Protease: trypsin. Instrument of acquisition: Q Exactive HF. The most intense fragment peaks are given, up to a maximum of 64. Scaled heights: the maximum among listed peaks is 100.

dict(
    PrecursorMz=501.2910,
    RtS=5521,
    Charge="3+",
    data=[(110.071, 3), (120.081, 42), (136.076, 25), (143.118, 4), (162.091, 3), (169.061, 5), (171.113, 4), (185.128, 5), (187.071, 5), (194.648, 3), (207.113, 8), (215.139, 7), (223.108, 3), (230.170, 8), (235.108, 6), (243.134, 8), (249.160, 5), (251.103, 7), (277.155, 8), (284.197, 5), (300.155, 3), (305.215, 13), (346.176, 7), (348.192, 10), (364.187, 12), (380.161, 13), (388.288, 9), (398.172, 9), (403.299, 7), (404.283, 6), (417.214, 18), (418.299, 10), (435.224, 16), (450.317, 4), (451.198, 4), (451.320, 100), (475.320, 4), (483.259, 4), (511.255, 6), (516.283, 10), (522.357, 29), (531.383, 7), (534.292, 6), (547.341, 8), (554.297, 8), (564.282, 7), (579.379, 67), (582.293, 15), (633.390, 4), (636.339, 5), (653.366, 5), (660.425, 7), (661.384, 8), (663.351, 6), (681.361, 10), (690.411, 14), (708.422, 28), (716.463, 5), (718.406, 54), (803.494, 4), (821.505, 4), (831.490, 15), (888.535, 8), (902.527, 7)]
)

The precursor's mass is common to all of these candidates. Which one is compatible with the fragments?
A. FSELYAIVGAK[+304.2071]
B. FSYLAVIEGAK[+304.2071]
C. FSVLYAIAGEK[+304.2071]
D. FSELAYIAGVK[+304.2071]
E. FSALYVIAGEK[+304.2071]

The answer is B, FSYLAVIEGAK[+304.2071]. Ion types: b and y; matched: 4 for A, 10 for B, 5 for C, 2 for D and 6 for E.

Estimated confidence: secure, 99%
Explained peaks: 451.320 (y1), 579.379 (y3), 120.081 (imm(F)), 522.357 (y2), 708.422 (y4), 136.076 (imm(Y)), 435.224 (int SYLA), 582.293 (b5), 690.411 (y4-H2O), 380.161 (b3-H2O), 305.215 (intact tag), 364.187 (int SYL), 681.361 (b6), 348.192 (int YLA), 398.172 (b3), 554.297 (a5), 277.155 (int YL), 243.134 (int IE), 207.113 (a2), 215.139 (int IE-CO), 564.282 (b5-H2O), 251.103 (int SY), 346.176 (int SYL-H2O), 663.351 (b6-H2O), 235.108 (b2), 511.255 (b4), 284.197 (int LAV), 187.071 (int EG), 169.061 (int EG-H2O), 185.128 (int LA), 249.160 (int YL-CO), 653.366 (a6), 821.505 (y5), 143.118 (int AV-CO), 803.494 (y5-H2O), 171.113 (int AV), 483.259 (a4), 300.155 (int IEG), 223.108 (int SY-CO)